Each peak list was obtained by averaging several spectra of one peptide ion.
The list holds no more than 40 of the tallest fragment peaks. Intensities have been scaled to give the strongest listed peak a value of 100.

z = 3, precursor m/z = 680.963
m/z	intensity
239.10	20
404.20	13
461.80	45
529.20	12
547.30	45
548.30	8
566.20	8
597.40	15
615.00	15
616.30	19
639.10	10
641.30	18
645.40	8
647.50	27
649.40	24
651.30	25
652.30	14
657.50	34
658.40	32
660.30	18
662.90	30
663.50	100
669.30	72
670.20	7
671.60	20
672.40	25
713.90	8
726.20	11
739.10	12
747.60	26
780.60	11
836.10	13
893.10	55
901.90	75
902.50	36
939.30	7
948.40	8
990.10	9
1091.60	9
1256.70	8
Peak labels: {"547.30": "y5", "660.30": "y6", "1091.60": "y10", "615.00": "y11(2+)", "780.60": "y14(2+)", "901.90": "y16(2+)", "239.10": "b2", "597.40": "b5", "726.20": "b6", "529.20": "y5-H2O", "649.40": "y12-H2O(2+)", "713.90": "y13-H2O(2+)", "836.10": "y15-H2O(2+)", "893.10": "y16-H2O(2+)", "739.10": "b13-H2O(2+)", "647.50": "y17(3+) or b11(2+)", "747.60": "y7 or b13(2+)", "548.30": "y5+i"}
Top hit: THNEDESHTNESLPSTDK
Chance of being right: 99%
Theoretical neutral mass: 2039.8668 Da
Matched intensity: 42%
Bond coverage: 8 of 17
Protein match: Lon protease homolog, mitochondrial (pim1, Q09769)
Protein positions: 74-91
Order not fixed by the main ion series: T1-H2, N3-E4, T9-S12, P14-K18

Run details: The analysed material came from Schizosaccharomyces pombe. Acquired with CID fragmentation. The fragment scans are low resolution (about ±0.5 m/z).